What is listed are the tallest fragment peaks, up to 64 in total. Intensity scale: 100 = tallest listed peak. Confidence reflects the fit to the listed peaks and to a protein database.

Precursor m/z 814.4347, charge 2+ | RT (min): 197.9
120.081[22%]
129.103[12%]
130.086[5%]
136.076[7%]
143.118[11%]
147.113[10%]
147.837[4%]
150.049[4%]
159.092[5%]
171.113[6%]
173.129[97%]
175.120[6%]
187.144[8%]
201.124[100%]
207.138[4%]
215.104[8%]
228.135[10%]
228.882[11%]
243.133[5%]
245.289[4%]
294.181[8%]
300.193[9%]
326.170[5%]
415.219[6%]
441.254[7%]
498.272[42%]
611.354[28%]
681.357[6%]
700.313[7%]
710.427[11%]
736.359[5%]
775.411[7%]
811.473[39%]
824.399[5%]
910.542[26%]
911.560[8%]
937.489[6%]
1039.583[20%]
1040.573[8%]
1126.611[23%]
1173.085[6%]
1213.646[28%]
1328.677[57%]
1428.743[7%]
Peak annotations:
ion	m/z
b2	201.12
a2	173.13
y12	1328.68
y4	498.27
y7	811.47
y11	1213.65
y5	611.35
y8	910.54
y10	1126.61
immonium F	120.08
y9	1039.58
y1-H2O	129.10
y6	710.43
int IG-CO	143.12
y1	147.11
b3	300.19
y2	294.18
int VD	215.10
y3	441.25
b7-H2O	700.31
b4	415.22
int IG	171.11
y1-NH3	130.09
Candidate peptides:
* SLVDSSEVTVIGFFK [0.99]
Calculated monoisotopic mass: 1626.8505 Da
Error: +2.7 ppm
Share of listed intensity explained: 82%
Backbone bonds with an ion: 13 of 14
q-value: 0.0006
Protein: Protein disulfide-isomerase (P4hb, P09103)
Location: 150-164
Species: Mus musculus
Observed mass: 1626.855 Da
Specificity: one end was not made by the enzyme
Order not fixed by the main ion series: S1-L2

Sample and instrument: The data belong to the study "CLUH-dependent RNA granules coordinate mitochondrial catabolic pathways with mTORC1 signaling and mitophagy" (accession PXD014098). Sample: Mus musculus. Experimental condition: material: primary hepatocytes; genotype: liver-specific Cluh knockout. Proteins were cut into peptides with trypsin. Spectra were acquired by HCD fragmentation; the instrument was Q Exactive.